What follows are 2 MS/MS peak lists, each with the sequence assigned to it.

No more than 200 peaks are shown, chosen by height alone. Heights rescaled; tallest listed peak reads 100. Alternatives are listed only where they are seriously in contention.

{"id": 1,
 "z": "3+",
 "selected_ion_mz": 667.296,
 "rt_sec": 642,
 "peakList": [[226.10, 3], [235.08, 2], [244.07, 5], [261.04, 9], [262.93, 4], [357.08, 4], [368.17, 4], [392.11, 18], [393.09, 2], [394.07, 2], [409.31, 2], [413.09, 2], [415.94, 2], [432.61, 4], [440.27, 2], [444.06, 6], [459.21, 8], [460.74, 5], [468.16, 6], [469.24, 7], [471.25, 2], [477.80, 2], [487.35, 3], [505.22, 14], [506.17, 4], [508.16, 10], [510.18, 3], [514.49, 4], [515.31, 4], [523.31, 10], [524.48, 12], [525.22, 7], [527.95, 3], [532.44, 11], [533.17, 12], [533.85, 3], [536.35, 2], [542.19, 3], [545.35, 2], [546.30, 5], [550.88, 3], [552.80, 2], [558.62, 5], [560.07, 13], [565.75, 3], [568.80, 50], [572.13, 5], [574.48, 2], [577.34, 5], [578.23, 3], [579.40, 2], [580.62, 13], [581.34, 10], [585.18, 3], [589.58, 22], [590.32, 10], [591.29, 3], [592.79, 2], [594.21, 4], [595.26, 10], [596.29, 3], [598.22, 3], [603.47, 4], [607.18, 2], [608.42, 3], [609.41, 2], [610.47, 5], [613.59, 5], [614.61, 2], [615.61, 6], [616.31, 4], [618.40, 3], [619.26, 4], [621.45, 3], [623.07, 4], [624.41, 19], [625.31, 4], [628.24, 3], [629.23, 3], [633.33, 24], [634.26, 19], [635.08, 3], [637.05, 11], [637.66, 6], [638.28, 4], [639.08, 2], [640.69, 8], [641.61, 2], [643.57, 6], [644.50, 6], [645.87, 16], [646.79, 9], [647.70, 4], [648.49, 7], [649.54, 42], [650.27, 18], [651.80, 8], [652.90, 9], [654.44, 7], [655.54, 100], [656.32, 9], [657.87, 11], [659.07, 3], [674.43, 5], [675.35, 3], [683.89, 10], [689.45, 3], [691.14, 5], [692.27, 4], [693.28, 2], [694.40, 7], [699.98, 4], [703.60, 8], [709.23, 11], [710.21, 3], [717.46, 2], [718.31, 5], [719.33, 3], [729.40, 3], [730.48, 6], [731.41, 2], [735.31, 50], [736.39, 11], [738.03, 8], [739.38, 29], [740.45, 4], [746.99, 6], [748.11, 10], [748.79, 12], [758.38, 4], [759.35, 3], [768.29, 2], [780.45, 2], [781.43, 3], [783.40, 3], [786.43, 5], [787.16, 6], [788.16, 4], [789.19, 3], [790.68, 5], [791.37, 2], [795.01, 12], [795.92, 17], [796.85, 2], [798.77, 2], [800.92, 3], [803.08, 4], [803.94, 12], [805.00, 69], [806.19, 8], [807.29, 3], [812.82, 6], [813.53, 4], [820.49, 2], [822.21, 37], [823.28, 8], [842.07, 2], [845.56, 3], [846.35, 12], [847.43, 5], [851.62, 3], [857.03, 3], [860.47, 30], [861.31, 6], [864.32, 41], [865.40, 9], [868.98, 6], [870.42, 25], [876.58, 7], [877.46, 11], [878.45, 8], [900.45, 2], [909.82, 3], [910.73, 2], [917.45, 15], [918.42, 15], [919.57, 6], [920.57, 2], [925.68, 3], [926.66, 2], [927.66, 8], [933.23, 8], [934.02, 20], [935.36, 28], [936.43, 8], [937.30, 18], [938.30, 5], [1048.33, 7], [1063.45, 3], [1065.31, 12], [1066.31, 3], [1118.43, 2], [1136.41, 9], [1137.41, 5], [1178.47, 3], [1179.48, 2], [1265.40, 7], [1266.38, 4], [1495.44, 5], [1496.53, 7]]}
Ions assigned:
- a2, 235.08
- y2, 261.04
- y3, 392.11
- y3 isotope, 393.09
- b3, 394.07
- y8-H2O^2+, 459.21
- y4, 505.22
- y4 isotope, 506.17
- b4, 508.16
- y9-H2O^2+, 523.31
- y9^2+, 532.44
- b9^2+, 533.17
- b10^2+, 568.80
- y10^2+, 589.58
- b5, 595.26
- b5 isotope, 596.29
- b11-H2O^2+, 624.41
- b11^2+, 633.33
- y5, 634.26
- y5 isotope, 635.08
- b12^2+, 683.89
- b6, 709.23
- b6 isotope, 710.21
- y6, 735.31
- y6 isotope, 736.39
- b13-H2O^2+, 739.38
- b13^2+, 748.79
- b14-H2O^2+, 795.92
- y14^2+, 803.94
- b14^2+, 805.00
- b7, 822.21
- b7 isotope, 823.28
- y7-H2O, 846.35
- y7-H2O isotope, 847.43
- y15-H2O^2+, 860.47
- y7, 864.32
- y7 isotope, 865.40
- b15^2+, 870.42
- y8, 935.36
- y8 isotope, 936.43
- b8, 937.30
- b8 isotope, 938.30
- y9, 1063.45
- b9, 1065.31
- b9 isotope, 1066.31
- b10, 1136.41
- b10 isotope, 1137.41
- y10, 1178.47
- y10 isotope, 1179.48
- b11, 1265.40
- b11 isotope, 1266.38
- b13, 1495.44
Peptide: FDMNSNIDQAETEIMNK, 99%

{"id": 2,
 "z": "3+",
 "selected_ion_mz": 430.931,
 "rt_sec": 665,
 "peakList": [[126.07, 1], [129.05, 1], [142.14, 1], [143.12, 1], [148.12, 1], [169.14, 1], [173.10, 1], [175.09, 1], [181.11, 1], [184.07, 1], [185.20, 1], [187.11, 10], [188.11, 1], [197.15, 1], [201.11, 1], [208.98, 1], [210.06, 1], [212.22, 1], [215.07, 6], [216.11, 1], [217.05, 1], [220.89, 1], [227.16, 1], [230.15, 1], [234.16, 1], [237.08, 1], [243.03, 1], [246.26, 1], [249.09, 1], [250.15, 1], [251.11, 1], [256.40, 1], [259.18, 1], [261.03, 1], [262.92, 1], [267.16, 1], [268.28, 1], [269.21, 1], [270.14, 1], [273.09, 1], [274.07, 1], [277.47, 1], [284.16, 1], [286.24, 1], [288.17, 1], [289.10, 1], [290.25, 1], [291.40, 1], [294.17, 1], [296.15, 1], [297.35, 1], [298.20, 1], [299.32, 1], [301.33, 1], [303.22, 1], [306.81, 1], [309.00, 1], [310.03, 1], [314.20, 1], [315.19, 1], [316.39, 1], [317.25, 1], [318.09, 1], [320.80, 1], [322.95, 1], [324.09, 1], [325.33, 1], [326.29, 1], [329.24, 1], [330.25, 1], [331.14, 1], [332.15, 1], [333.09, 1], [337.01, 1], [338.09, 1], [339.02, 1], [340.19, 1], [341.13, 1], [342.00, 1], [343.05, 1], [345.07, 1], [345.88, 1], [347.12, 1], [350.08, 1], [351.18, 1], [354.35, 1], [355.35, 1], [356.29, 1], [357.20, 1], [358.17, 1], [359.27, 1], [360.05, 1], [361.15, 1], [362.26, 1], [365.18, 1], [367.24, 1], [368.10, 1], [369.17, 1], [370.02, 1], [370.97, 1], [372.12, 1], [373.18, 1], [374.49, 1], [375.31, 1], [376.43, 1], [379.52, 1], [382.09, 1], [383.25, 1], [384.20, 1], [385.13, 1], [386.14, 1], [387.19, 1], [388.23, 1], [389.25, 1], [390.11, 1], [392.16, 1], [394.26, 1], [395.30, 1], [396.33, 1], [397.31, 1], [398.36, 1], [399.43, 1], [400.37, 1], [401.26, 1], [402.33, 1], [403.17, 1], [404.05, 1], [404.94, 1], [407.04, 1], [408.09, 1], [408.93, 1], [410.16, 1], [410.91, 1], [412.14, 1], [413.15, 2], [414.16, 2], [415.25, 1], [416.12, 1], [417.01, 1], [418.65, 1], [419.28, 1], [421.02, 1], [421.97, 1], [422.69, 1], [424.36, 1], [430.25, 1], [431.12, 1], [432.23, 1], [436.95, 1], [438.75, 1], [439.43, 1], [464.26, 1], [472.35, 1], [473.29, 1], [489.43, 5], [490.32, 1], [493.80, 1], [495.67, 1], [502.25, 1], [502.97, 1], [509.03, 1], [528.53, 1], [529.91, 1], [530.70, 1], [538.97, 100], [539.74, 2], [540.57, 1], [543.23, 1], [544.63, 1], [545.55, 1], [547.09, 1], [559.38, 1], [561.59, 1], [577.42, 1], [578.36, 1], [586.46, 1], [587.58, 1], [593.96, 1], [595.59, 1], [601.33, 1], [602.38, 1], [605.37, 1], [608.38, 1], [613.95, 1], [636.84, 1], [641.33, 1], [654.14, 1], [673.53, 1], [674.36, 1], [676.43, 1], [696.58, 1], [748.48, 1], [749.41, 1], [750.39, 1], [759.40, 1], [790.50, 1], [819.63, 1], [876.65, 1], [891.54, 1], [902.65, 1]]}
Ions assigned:
- a2, 187.11
- b2, 215.07
- y8^2+, 489.43
- y9^2+, 538.97
Peptide: TIVTKFEAILR, 90%

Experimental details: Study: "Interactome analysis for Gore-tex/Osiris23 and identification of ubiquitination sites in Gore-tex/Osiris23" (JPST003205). This one is from Drosophila melanogaster. The study asks how the ER protein Gore-tex/Osiris23 (Gox) drives nanopore formation in Drosophila olfactory hair cuticle through ER-phagy and endocytosis. Affinity purification mass spectrometry of tagged Gox expressed in S2 cells was used to find interacting proteins, and a PTM analysis mapped Gox ubiquitination sites. The sample: strain: Schneider 2 (S2) cells; material: cultured cells; medium: Sf-900II serum-free medium. Cleavage enzyme: trypsin. Fragment m/z values are accurate only to about 0.5.